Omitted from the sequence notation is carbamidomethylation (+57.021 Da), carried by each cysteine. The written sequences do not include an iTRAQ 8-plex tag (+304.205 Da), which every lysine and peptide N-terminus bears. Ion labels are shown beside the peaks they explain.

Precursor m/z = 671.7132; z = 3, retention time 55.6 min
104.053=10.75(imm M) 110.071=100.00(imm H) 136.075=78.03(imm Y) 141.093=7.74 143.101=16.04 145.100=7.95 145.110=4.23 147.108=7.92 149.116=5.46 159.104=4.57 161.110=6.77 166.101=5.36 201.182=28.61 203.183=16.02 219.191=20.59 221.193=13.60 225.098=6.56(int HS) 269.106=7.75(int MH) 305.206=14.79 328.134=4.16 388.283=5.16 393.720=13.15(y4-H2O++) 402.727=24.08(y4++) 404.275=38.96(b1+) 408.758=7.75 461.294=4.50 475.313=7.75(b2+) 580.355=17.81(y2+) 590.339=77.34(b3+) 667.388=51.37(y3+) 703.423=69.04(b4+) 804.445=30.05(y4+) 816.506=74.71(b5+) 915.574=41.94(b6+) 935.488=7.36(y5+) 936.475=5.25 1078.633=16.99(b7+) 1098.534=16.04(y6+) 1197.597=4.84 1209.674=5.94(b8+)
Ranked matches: {"VADLLVYMHSKE": "secure, 99%"}
Mass error: -2.4 ppm; Share of listed intensity explained: 78%; Backbone bonds with an ion: 10 of 11; Protein match: glyceraldehyde-3-phosphate dehydrogenase (phosphorylating) (Q8AY85); Protein positions: 193-204; Precursor neutral mass: 2012.118 Da

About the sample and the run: Protein digestion was performed with trypsin. The instrument in this experiment was Q Exactive.